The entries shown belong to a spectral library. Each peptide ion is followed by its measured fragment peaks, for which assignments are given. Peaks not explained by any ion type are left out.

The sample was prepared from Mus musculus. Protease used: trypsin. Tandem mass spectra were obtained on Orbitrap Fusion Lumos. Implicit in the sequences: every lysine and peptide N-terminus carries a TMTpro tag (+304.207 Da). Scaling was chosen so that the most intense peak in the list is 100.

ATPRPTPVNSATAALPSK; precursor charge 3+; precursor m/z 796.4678
169.133 4 int PV-CO
197.127 4 int PV
305.213 5 intact tag
376.250 5 b1
451.318 15 y1
477.297 5 b2
538.350 12 y2
635.402 100 y3
713.424 3 b4-NH3
748.485 13 y4
819.524 4 y5
876.992 11 b15++
890.556 5 y6
991.597 4 y7
1368.790 3 a11
1396.780 7 b11
1479.825 5 b12-H2O
1497.829 21 b12
1540.870 3 a13
1550.854 9 b13-H2O
1568.868 27 b13
1611.911 4 a14
1639.902 35 b14
1639.921 4 y14-H2O
1724.992 9 a15
1752.999 6 b15
Match confidence: 0.99

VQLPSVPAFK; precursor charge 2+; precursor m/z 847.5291
120.081 5 F immonium
197.128 5 int VP
305.214 22 intact tag
376.287 16 a1
404.283 50 b1
451.320 38 y1
532.342 71 b2
598.389 20 y2
617.430 18 a3
645.425 59 b3
766.478 100 y4
829.508 12 b5
865.546 8 y5
900.582 10 a6
910.568 11 b6-H2O
928.578 16 b6
1049.632 40 y7
Match confidence: 0.99

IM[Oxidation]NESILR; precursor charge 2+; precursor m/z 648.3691
158.092 13 y1-NH3
175.119 100 y1
271.177 15 y2-NH3
288.203 12 y2
305.214 71 intact tag
390.304 91 a1
418.299 52 b1
488.320 55 y4
565.335 14 b2
731.404 18 y6
814.442 36 y7-CH4SO
831.453 26 b5-CH4SO
895.458 12 b5
944.536 17 b6-CH4SO
1121.622 14 b7
Match confidence: 0.99